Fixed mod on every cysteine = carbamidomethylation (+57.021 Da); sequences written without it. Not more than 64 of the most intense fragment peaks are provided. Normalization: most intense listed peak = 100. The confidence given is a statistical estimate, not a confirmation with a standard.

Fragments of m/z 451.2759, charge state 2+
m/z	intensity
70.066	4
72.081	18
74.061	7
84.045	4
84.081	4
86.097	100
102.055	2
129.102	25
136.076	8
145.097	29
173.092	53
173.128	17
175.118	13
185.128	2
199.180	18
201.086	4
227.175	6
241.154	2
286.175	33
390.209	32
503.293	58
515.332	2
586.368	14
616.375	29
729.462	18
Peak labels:
y1: 175.118
y4: 390.209
y5: 503.293
y6: 616.375
y7: 729.462
b2: 173.092
b3: 286.175
a1: 74.061
a2: 145.097
internal-AL: 185.128
internal-LI-CO: 199.180
internal-LI: 227.175
imm(L/I): 86.097
Ranked matches:
1) TALIIGASR [high]
2) TAIIIGASR [very low]
Theoretical neutral mass: 900.5393 Da; Precursor mass error: -2.2 ppm; Protein: Oxidoreductase, short chain dehydrogenase/reductase family (PP_0592, Q88QA2); Position in protein: 6-14; Neutral mass: 900.537 Da; Order not fixed by the main ion series: T1-A2, G6-S8

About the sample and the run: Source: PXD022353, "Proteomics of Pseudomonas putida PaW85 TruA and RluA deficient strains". The sample analysed here came from Pseudomonas putida KT2440. Sample details: strain: PaW85 (KT2440 isogenic); material: whole cells; genotype: rluA deletion; medium: M9 glucose + casamino acids; time: mid-log phase. The protease here was trypsin. The instrument in this experiment was LTQ Orbitrap XL.